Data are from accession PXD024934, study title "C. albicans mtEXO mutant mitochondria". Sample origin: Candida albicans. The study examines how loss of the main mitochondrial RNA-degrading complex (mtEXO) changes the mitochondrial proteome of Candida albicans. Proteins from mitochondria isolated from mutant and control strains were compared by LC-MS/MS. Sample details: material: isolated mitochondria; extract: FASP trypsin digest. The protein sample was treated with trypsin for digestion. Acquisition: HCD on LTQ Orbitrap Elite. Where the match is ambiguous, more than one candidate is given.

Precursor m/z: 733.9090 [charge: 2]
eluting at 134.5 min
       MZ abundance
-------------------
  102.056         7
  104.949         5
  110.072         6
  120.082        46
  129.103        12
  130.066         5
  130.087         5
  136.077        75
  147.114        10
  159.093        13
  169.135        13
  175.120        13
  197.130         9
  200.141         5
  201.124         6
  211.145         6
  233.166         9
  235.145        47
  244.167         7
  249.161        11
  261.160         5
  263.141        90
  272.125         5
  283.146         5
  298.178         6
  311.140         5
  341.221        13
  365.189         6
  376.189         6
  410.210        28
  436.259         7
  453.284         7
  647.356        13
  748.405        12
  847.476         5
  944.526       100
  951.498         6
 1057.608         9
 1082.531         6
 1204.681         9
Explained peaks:
  175.120 y1+
  647.356 y5+
  748.405 y6+
  847.476 y7+
  944.526 y8+
  1057.608 y9+
  1204.681 y10+
  263.141 b2+
  410.210 b3+
  235.145 a2+
  169.135 internal PV-CO
  197.130 internal PV
  201.124 internal VT
  211.145 internal LP
  233.166 internal FL-CO
  261.160 internal FL
  283.146 internal YF-CO
  298.178 internal PVT
  311.140 internal YF
  376.189 internal EFV
  102.056 imm(E)
  120.082 imm(F)
  136.077 imm(Y)
Best hit: VYFLPVTPEFVR
Estimated probability: 0.99
Mods: none
Chemical formula: C73H107N15O17
Calculated monoisotopic mass: 1465.7969 Da
Share of listed intensity explained: 80%
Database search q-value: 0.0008
Protein match: Pyrimidine-specific carbamoyl phosphate synthase-aspartate carbamoyl transferase (URA2, A0A1D8PTD1)
Protein positions: 499-510
Precursor neutral mass: 1465.803 Da
Residues whose order the peaks leave open: V1-Y2, P8-V11